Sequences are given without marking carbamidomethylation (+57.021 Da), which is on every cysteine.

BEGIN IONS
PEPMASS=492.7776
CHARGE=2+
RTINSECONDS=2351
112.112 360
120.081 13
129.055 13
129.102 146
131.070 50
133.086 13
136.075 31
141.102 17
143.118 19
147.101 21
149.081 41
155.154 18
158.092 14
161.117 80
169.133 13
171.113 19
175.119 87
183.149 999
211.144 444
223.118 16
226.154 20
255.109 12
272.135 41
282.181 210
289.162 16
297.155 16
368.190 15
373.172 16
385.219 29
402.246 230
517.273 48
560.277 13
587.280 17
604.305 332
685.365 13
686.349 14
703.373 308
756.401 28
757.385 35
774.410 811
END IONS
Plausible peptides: {"[+26.0157]-ALAVSDLNR": "fair, 80%"}
Peak identities:
mz,ion
175.119,y1
289.162,y2
402.246,y3
517.273,y4
604.305,y5
703.373,y6
774.410,y7
211.144,b2
282.181,b3
158.092,y1-NH3
272.135,y2-NH3
385.219,y3-NH3
587.280,y5-NH3
685.365,y6-H2O
686.349,y6-NH3
756.401,y7-H2O
757.385,y7-NH3
183.149,a2
143.118,int(AV-CO)
171.113,int(AV)
373.172,int(AVSD)

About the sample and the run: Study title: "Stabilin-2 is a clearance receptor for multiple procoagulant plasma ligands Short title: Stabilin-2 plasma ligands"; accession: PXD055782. The biological source of the sample is Homo sapiens. The study looks for plasma proteins cleared by the receptor stabilin-2, whose damaging variants are linked to venous thrombosis. Cells stably expressing stabilin-2 fused to TurboID were incubated with human plasma and biotin. Biotinylated proteins from endocytic vesicles were purified on streptavidin and identified by mass spectrometry to find stabilin-2 specific ligands. The sample: material: cultured cells incubated with human plasma; treatment: human plasma and biotin (TurboID proximity labeling); extract: streptavidin pull-down of biotinylated proteins. The peptides come from proteins digested with trypsin. MS instrument: Q Exactive | fragmentation: HCD.